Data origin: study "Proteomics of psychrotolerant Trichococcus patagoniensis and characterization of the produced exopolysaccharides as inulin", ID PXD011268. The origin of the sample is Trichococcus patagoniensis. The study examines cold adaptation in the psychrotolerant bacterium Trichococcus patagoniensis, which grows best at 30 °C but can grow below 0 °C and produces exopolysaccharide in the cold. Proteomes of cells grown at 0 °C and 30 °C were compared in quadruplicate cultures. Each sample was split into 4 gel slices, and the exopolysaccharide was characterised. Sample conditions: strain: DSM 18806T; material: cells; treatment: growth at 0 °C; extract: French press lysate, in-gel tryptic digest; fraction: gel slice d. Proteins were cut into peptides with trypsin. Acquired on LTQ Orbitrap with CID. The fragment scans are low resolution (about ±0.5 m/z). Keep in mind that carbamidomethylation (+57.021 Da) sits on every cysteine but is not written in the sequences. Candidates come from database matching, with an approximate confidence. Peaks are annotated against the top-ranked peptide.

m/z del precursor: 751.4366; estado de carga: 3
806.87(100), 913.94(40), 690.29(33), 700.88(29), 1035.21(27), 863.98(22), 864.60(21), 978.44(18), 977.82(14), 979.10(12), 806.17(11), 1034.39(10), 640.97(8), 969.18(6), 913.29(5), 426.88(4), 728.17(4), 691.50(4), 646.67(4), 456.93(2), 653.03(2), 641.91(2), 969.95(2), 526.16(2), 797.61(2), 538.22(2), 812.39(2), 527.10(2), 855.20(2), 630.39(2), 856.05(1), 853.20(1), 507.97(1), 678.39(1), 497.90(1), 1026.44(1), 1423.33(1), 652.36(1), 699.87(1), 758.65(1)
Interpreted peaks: 426.88 b4, 526.16 b5, 640.97 b6, 641.91 b6+i, 690.29 y19³⁺, 806.87 y15²⁺, 853.20 b8, 863.98 y16²⁺, 913.94 y17²⁺, 978.44 y18²⁺, 1034.39 y19²⁺
Rank 1: ALLEVDPDFRGPLKAAGLLTR
P(correct): 0.90
Modifications: none; Formula: C102H170N28O29; Calculated monoisotopic mass: 2251.2689 Da; Explained intensity: 60%; Bonds covered: 6 of 20; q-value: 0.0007; Protein: Small ribosomal subunit protein uS9 (rpsI, A0A2T5IHG6); Protein positions: 86-106; Organism: Trichococcus patagoniensis; Neutral mass: 2251.288 Da; Residues whose order the peaks leave open: A1-L2, P7-D8, F9-R21